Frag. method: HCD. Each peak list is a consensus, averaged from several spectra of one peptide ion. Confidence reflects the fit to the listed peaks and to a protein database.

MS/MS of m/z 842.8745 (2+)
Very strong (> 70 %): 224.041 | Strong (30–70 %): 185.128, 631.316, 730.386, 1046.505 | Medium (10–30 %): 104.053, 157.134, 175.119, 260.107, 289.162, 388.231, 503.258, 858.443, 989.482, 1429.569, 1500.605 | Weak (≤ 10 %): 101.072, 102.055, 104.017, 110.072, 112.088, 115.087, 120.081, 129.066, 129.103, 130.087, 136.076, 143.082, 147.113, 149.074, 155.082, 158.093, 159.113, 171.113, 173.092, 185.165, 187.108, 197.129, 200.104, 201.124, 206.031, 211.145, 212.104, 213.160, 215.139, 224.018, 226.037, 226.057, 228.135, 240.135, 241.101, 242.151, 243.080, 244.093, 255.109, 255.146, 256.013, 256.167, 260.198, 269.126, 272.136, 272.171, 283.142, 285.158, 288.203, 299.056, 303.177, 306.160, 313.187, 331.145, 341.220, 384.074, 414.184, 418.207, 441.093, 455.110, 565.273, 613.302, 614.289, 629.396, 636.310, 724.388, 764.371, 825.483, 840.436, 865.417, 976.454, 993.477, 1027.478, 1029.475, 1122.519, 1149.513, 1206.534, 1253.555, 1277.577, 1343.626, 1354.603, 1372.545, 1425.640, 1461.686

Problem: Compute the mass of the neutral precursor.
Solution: A neutral mass of 1683.734 Da follows from (m/z − 1.00728) × 2.

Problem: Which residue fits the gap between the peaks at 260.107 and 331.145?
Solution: A difference of 71.038 is observed; it matches alanine (A), residue mass 71.037.

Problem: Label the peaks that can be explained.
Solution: 175.119: y1 | 289.162: y2 | 418.207: y3 | 565.273: y4 | 636.310: y5 | 764.371: y6 | 865.417: y7 | 993.477: y8 | 1122.519: y9 | 1253.555: y10 | 1354.603: y11 | 1425.640: y12 | 260.107: b2 | 331.145: b3 | 158.093: y1-NH3 | 272.136: y2-NH3 | 976.454: y8-NH3 | 243.080: b2-NH3 | 414.184: b4-H2O | 101.072: Q immonium | 102.055: E immonium | 104.053: M immonium | 112.088: R-NH3 immonium | 120.081: F immonium

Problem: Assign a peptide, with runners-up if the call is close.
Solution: {"MQATMEQTQAFENR": 0.99}